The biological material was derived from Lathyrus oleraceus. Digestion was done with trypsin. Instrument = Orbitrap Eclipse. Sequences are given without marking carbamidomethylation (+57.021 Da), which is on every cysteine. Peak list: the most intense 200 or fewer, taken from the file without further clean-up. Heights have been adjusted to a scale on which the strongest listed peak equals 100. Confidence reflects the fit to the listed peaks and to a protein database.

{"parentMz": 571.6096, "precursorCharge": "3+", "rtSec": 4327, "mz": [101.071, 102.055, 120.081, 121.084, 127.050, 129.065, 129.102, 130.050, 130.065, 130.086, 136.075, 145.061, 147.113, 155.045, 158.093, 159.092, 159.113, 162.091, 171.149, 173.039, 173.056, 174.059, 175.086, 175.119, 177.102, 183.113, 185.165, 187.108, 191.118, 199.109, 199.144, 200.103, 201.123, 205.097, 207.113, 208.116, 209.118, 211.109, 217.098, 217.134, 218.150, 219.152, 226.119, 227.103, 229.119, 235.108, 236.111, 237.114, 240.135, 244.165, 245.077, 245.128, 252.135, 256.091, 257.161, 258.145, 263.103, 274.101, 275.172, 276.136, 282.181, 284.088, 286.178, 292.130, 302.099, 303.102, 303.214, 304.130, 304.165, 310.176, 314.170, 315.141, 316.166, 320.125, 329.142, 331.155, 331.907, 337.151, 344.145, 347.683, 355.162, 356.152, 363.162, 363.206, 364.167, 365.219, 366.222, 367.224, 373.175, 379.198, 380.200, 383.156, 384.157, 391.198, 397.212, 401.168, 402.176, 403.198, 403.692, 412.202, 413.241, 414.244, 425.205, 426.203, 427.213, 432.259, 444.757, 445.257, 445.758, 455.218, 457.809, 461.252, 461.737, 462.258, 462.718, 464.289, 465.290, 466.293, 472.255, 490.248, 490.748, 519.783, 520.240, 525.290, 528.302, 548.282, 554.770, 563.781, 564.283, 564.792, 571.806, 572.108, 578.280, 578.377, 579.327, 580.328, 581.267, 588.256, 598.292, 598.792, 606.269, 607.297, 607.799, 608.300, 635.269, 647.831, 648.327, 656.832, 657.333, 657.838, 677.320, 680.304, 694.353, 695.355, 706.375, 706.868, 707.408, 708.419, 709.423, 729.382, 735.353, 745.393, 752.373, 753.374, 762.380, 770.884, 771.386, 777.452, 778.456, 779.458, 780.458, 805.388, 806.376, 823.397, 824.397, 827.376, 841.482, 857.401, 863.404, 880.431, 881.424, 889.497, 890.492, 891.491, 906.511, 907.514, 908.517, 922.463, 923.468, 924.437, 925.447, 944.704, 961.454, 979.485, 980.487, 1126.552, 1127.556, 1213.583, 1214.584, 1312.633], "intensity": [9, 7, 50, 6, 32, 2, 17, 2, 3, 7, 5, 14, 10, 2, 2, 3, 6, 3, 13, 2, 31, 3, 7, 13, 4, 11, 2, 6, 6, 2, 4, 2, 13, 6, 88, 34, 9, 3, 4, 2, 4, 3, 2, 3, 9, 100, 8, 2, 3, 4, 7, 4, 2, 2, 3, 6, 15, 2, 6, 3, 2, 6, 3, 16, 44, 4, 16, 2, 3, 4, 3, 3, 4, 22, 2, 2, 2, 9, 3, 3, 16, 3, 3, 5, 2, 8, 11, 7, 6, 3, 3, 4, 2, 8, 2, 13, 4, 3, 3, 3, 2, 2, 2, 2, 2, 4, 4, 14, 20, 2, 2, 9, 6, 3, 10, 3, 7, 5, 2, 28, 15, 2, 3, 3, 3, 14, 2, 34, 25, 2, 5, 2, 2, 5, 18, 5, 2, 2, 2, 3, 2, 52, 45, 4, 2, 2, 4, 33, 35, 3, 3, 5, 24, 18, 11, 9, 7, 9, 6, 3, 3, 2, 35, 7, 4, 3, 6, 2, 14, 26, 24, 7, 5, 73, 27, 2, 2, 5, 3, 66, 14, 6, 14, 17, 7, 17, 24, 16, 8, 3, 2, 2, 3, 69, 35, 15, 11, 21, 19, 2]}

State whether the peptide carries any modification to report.
The answer is no.

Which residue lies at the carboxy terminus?
R = arginine.

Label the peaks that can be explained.
102.055 -> imm(E), 120.081 -> imm(F), 121.084 -> imm(F) iso1, 145.061 -> a2, 155.045 -> b2-H2O, 158.093 -> y1-NH3, 159.113 -> int. VS-CO, 171.149 -> int. VV-CO, 173.056 -> b2, 174.059 -> b2 iso1, 175.119 -> y1, 177.102 -> int. FG-CO, 187.108 -> int. VS, 199.144 -> int. VV, 201.123 -> int. EV-CO, 205.097 -> int. FG, 207.113 -> int. SF-CO, 211.109 -> int. EV-H2O, 217.098 -> int. SF-H2O, 229.119 -> int. EV, 235.108 -> int. SF, 236.111 -> int. SF iso1, 237.114 -> int. SF iso2, 240.135 -> int. EK-H2O, 245.077 -> int. DE, 258.145 -> int. EK, 274.101 -> a3, 284.088 -> b3-H2O, 286.178 -> int. VVS, 292.130 -> int. SFG, 302.099 -> b3, 303.102 -> b3 iso1, 303.214 -> y2, 304.165 -> int. FGV, 344.145 -> int. DEV, 347.683 -> y5++, 373.175 -> a4, 383.156 -> b4-H2O, 384.157 -> b4-H2O iso1, 391.198 -> int. VSFG, 401.168 -> b4, 403.198 -> y6-H2O++, 403.692 -> y6-NH3++, 412.202 -> y6++, 414.244 -> y3-H2O, 432.259 -> y3, 461.737 -> y7++, 490.248 -> y8++, 490.748 -> y8++ iso1, 520.240 -> int. DFEK, 563.781 -> y9++, 564.283 -> y9++ iso1, 579.327 -> y4, 580.328 -> y4 iso1, 598.292 -> y10-H2O++, 598.792 -> y10-H2O++ iso1, 607.297 -> y10++, 607.799 -> y10++ iso1, 608.300 -> y10++ iso2, 647.831 -> y11-H2O++, 656.832 -> y11++, 657.333 -> y11++ iso1, 657.838 -> y11++ iso2, 677.320 -> y5-NH3, 694.353 -> y5, 762.380 -> y13-NH3++, 770.884 -> y13++, 805.388 -> y6-H2O, 806.376 -> y6-NH3, 823.397 -> y6, 824.397 -> y6 iso1, 922.463 -> y7, 923.468 -> y7 iso1, 979.485 -> y8, 980.487 -> y8 iso1, 1126.552 -> y9, 1127.556 -> y9 iso1, 1213.583 -> y10, 1214.584 -> y10 iso1

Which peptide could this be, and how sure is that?
GDEVVSFGVEDFEKR
Certainty: near certain, 99%
Probable second peptide in the scan: DFGAGFSWQK (2+), giving 147.113 -> y1, 263.103 -> b2, 275.172 -> y2, 320.125 -> b3, 461.252 -> y3, 548.282 -> y4, 695.355 -> y5, 752.373 -> y6, 880.431 -> y8